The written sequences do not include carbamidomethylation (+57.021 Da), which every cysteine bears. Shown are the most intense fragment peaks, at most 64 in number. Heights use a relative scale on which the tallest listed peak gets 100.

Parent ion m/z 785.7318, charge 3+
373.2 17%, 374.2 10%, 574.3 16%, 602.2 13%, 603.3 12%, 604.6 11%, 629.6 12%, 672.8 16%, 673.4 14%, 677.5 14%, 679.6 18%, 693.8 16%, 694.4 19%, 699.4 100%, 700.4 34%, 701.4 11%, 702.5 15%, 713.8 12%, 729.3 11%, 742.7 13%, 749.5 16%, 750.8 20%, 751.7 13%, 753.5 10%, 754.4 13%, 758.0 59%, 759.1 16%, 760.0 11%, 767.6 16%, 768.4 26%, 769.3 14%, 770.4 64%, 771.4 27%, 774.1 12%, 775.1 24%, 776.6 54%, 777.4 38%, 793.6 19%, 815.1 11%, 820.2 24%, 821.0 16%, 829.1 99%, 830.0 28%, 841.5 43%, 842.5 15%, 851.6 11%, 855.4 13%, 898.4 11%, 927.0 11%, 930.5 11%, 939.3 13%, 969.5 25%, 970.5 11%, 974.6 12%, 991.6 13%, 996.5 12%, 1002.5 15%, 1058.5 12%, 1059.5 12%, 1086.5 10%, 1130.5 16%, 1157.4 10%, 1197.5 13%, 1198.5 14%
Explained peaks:
602.2: y6
699.4: y7
770.4: y8
841.5: y9
969.5: y10
677.5: y13²⁺
750.8: y14²⁺
855.4: b8
1002.5: b9
1130.5: b10
693.8: b12²⁺
758.0: b13²⁺
793.6: b14²⁺
829.1: b15²⁺
927.0: b17²⁺
991.6: b18²⁺
700.4: y7+i
771.4: y8+i
842.5: y9+i
970.5: y10+i
Best match: ALRDQAEAFQQQQAAPVEGAAR
Est. probability: 0.99
Not ruled out: none
Chemical formula: C99H159N33O34; Calculated monoisotopic mass: 2354.1727 Da; Mass error: +0.4 ppm; Intensity explained: 48%; Bonds covered: 10 of 21; From protein: Spectrin alpha, erythrocytic 1 (SPTA1, F6ZK25); Protein positions: 948-969; Protein's organism: Equus caballus; Neutral mass: 2354.174 Da

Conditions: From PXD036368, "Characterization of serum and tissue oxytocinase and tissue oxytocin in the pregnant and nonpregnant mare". organism=Equus caballus. The study characterizes oxytocinase (LNPEP) and oxytocin (OXT) in mares across reproductive states and tissues. For LC-MS/MS, SDS-PAGE gel bands at the expected molecular weights of LNPEP (about 115-150 kDa) and OXT (about 10-17 kDa) were excised from equine tissue extracts to confirm protein identity. The proteins underwent trypsin digestion. Spectra from Orbitrap Fusion. Low-resolution MS/MS; allow 0.5 m/z on fragment masses.